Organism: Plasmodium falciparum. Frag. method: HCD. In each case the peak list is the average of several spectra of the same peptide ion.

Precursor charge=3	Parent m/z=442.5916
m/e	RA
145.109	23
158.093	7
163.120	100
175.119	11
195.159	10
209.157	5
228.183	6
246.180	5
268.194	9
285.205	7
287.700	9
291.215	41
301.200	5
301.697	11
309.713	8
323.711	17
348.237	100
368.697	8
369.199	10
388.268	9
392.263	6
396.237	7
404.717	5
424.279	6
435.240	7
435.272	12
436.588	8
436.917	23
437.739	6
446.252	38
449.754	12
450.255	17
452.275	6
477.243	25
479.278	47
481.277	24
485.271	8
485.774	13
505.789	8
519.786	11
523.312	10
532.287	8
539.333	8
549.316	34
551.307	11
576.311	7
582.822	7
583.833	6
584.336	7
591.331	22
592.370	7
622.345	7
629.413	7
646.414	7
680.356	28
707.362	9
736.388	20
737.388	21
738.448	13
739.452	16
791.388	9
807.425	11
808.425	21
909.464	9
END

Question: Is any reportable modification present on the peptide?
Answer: Yep: an iTRAQ 4-plex tag on the N-terminus and an iTRAQ 4-plex tag on K1.

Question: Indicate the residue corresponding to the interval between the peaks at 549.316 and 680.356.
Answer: Observed difference: 131.040. Matching residue: methionine (M). Residue mass: 131.040.

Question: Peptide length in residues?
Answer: It has 8 residues.

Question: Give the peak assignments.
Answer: 446.252 b5++ | 549.316 y4 | 680.356 y5 | 145.109 cleaved tag | 436.917 precursor-NH3+++ | 323.711 b3++ | 435.272 y3 | 175.119 y1 | 519.786 b6++ | 909.464 y7 | 791.388 y6-NH3 | 532.287 y4-NH3 | 436.588 precursor-H2O+++ | 646.414 b3 | 158.093 y1-NH3 | 437.739 b5-NH3++ | 209.157 b1++

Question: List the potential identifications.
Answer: (itraq4)-K(itraq4)TQMNFIR
ID confidence: 99%